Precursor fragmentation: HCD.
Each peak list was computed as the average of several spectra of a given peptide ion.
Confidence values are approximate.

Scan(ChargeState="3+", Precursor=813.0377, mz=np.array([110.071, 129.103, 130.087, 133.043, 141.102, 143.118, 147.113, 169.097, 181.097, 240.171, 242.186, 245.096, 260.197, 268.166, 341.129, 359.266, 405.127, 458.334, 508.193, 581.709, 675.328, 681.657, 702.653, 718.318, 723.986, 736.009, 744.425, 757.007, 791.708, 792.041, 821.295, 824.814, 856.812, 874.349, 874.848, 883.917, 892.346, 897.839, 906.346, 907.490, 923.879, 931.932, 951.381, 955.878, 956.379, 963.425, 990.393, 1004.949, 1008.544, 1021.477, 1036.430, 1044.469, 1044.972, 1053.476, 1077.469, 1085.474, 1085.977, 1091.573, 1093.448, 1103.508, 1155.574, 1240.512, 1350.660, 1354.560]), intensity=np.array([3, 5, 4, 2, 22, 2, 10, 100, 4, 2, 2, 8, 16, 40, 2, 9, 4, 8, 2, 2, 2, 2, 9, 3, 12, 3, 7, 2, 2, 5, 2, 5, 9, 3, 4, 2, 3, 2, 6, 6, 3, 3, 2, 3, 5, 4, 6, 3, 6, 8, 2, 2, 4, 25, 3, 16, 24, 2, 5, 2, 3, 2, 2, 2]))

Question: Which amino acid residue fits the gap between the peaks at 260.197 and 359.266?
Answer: The observed gap, 99.069, agrees with the residue mass of valine (V), 99.068.

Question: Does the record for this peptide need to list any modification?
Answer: The answer is yes: oxidation on M5, carbamidomethylation on C6 and oxidation on M12.

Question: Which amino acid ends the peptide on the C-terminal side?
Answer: Lysine [K].

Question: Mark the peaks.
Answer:
* 147.113 = y1 +K
* 260.197 = y2 +L
* 359.266 = y3 +V
* 458.334 = y4 +V
* 744.425 = y7 +GND
* 907.490 = y8 +Y
* 1008.544 = y9 +T
* 1155.574 = y10 +M[+15.9949]
* 675.328 = y12^2 +GH
* 963.425 = y16^2
* 1085.474 = y18^2 +PM[+15.9949]
* 723.986 = y18^3
* 757.007 = y19^3 +V
* 169.097 = b2 +PA
* 268.166 = b3 +V
* 990.393 = b17^2
* 129.103 = y1-18
* 130.087 = y1-17
* 242.186 = y2-18
* 1091.573 = y10-64
* 1053.476 = y18-64^2
* 923.879 = b16-18^2
* 141.102 = a2
* 240.171 = a3
* 791.708 = precursor-64^3
* 245.096 = int PM[+15.9949]
* 405.127 = int PM[+15.9949]C[+57.0215]
* 821.295 = int PM[+15.9949]C[+57.0215]WTE
* 110.071 = immonium H
* 133.043 = immonium C(cam)
* 792.041 = precursor-64^3+i
* 1085.977 = y18^2+i

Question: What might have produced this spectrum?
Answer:
1. PAVPM[+15.9949]C[+57.0215]WTEGHM[+15.9949]TYGNDVVLK	0.99